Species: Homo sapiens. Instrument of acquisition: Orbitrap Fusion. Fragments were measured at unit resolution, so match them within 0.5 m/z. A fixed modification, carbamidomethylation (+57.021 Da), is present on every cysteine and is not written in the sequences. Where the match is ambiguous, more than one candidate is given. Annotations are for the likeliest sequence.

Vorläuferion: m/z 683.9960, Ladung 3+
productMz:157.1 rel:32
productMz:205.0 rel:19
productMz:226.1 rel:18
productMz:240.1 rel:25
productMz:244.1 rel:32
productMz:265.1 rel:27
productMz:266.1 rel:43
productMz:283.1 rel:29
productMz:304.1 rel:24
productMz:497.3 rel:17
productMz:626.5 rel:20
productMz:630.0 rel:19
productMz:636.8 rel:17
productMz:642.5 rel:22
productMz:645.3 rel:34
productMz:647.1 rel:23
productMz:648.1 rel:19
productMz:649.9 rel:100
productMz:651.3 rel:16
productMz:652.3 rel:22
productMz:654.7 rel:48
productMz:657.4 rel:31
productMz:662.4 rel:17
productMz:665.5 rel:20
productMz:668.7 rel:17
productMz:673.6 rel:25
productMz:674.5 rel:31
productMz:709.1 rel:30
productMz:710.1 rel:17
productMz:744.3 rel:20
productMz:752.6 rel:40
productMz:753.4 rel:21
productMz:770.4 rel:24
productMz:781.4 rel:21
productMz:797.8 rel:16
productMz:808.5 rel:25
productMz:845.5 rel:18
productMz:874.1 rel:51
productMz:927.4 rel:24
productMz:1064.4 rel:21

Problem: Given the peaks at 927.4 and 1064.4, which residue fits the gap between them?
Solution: The spacing of 137.0 matches histidine (H), whose residue mass is 137.1.

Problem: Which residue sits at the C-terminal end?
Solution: Lysine (K)

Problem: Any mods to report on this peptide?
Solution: Yes, modified as follows: oxidation on M3 and a heavy SILAC label on K20.

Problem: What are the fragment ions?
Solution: 283.1 = y(2) +QK(+8); 497.3 = y(4) +TI; 927.4 = y(8); 1064.4 = y(9) +H; 645.3 = y(11)++ +PQ; 673.6 = y(12)++ +G; 709.1 = y(13)++ +A; 752.6 = y(14)++ +S; 845.5 = y(16)++ +GQ; 874.1 = y(17)++ +G; 157.1 = b(2) +GV; 304.1 = b(3) +M(ox); 265.1 = y(2)-H2O; 266.1 = y(2)-NH3; 744.3 = b(9)-NH3; 636.8 = y(11)-NH3++ or y(11)-H2O++; 668.7 = b(14)-NH3++ or b(14)-H2O++

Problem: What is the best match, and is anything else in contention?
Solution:
1. GVM(ox)GGQSAGPQHTEAETIQK(+8) 99%